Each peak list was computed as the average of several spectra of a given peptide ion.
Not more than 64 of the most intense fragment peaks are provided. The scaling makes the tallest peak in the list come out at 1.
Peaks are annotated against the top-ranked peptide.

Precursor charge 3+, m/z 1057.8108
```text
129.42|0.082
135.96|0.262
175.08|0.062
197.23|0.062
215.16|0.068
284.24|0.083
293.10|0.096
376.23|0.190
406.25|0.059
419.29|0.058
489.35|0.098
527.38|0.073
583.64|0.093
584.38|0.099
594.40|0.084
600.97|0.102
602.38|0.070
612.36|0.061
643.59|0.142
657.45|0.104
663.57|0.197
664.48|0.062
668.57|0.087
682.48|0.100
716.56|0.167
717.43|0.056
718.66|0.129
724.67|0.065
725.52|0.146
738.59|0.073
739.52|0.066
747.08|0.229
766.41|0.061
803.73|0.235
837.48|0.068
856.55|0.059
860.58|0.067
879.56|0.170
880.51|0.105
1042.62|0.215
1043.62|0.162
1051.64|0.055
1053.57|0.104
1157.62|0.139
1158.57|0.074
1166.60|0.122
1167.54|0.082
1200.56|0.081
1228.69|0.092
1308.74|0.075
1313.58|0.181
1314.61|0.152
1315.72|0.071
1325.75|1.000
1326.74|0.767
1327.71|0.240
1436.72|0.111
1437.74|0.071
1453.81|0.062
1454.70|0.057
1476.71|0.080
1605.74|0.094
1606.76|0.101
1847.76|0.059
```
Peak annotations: {"y1": 175.08, "y3": 376.23, "y4": 489.35, "y5": 602.38, "b12++": 657.45, "y11++": 663.57, "y6": 716.56, "y6 iso1": 717.43, "b14++": 803.73, "y7": 879.56, "y7 iso1": 880.51, "y8": 1042.62, "y8 iso1": 1043.62, "b10": 1051.64, "y9": 1157.62, "y9 iso1": 1158.57, "b11": 1166.60, "b11 iso1": 1167.54, "y10": 1228.69, "y11-NH3": 1308.74, "b12": 1313.58, "b12 iso1": 1314.61, "y11": 1325.75, "y11 iso1": 1326.74, "y12-NH3": 1436.72, "y12": 1453.81, "y12 iso1": 1454.70, "b13": 1476.71, "b14": 1605.74, "b14 iso1": 1606.76}
Possible identities:
  LPSADHEEGDDFYELQPADYYNLISNR - high, 99%
Modifications: none; Chemical formula: C140H199N35O50; Monoisotopic mass: 3170.4105 Da; Share of listed intensity explained: 61%

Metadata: Species sampled: Zea mays. Which fragmentation method? HCD. Fragment tolerance: 0.5 m/z.